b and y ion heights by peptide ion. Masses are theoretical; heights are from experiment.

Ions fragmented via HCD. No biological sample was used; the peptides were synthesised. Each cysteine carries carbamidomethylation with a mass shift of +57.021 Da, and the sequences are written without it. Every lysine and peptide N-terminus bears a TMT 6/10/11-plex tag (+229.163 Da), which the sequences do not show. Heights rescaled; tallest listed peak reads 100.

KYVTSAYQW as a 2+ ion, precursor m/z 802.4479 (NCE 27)
205.097 1 y1
333.156 6 y2
475.807 4 b4^2+
496.219 2 y3
519.323 8 b5^2+
554.842 28 b6^2+
587.428 4 b1
636.374 41 b7^2+
700.403 100 b8^2+
750.491 2 b2
849.560 5 b3
950.608 4 b4
1037.640 5 b5
1108.677 13 b6
1271.740 20 b7
1399.799 3 b8

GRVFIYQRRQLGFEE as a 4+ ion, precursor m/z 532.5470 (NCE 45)
148.060 100 y1
222.150 64 b2^2+
271.684 5 b3^2+
287.192 17 b1
345.218 21 b4^2+
401.760 29 b5^2+
417.250 5 b8^3+
443.293 4 b2
469.284 44 b9^3+
483.292 21 b6^2+
511.970 8 b10^3+
547.321 17 b7^2+
549.665 12 b11^3+
568.672 14 b12^3+
614.332 4 y14^3+
617.695 4 b13^3+
625.372 16 b8^2+
663.333 8 y10^2+
689.430 4 b4
719.875 14 y11^2+
767.452 5 b10^2+
793.410 13 y12^2+
802.514 4 b5
842.944 5 y13^2+

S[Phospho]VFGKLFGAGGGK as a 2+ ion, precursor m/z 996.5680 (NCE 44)
376.276 54 y1
397.169 21 b1
433.297 37 y2
490.319 40 y3
547.340 95 y4
618.377 42 y5
646.908 9 y9^2+
675.399 100 y6
748.953 11 y11^2+
822.467 78 y7
935.551 45 y8
1349.831 13 y10